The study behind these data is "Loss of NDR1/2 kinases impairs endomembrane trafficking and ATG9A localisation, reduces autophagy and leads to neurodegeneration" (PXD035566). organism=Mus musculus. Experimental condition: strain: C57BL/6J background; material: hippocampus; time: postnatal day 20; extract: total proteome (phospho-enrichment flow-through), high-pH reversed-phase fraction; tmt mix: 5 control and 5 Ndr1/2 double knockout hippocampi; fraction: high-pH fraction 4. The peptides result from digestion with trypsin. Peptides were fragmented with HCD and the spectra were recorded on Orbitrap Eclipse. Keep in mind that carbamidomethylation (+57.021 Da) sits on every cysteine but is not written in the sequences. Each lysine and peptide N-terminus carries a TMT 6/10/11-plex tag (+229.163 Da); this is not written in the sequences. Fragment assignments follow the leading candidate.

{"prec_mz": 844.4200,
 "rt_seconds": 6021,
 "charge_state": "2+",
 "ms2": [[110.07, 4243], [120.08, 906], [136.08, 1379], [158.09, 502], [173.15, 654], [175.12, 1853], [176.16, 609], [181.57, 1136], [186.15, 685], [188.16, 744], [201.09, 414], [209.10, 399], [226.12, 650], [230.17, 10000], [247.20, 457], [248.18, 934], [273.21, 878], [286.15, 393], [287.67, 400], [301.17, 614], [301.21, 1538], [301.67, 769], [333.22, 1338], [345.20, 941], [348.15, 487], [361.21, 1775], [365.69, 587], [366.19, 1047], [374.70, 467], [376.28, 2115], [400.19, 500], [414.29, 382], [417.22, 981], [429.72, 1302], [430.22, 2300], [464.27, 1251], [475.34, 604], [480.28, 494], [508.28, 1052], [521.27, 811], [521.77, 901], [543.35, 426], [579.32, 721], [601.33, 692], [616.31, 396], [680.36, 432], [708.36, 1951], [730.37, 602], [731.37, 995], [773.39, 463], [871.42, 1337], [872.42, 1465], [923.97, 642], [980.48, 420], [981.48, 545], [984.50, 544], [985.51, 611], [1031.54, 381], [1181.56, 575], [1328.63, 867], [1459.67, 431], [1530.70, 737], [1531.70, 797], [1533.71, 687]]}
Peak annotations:
y1	175.12
y3	417.22
y8	980.48
b1	361.21
b2	508.28
b3	579.32
b4	708.36
b5	871.42
b6	984.50
y1-NH3	158.09
y2-NH3	286.15
y3-NH3	400.19
a1	333.22
a2	480.28
a4	680.36
FAE internal	348.15
Imm-F	120.08
Imm-Y	136.08
intact tag	230.17
b5+i	872.42
b6+i	985.51
Top candidate: MFAEYLASENQR
Conf.: 99%
Alternative assignments: none in contention
Modifications: only the fixed ones; Monoisotopic mass: 1686.8238 Da; Intensity explained: 44%; Protein: Coatomer subunit epsilon (Cope, O89079); Location: 86-97; Species: Mus musculus